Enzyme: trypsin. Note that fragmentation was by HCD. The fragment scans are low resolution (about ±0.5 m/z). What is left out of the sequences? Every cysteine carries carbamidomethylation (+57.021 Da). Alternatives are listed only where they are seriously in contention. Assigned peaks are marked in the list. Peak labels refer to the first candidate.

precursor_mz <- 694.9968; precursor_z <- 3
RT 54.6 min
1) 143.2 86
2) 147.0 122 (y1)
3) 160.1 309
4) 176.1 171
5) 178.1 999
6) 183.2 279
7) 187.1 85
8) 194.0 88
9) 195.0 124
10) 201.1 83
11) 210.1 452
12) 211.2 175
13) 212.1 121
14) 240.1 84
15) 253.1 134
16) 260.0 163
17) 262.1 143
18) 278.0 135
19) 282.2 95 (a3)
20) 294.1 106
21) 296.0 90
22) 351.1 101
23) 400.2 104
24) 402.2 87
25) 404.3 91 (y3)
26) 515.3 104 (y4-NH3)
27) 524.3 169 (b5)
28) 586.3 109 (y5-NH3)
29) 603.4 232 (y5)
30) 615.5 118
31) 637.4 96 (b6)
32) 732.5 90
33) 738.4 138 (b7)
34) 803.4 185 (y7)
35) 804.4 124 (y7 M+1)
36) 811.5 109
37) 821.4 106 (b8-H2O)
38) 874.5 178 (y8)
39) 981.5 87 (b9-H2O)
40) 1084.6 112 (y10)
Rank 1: GDHVDLTTCPLAAEAQQEK, almost certain, 98%
Modifications: only the fixed ones; Elemental formula: C86H139N25O33S; Theoretical neutral mass: 2081.9688 Da; Precursor mass error: -0.1 ppm; Backbone bonds with an ion: 9 of 18; Precursor neutral mass: 2081.969 Da; Specificity: one end was not made by the enzyme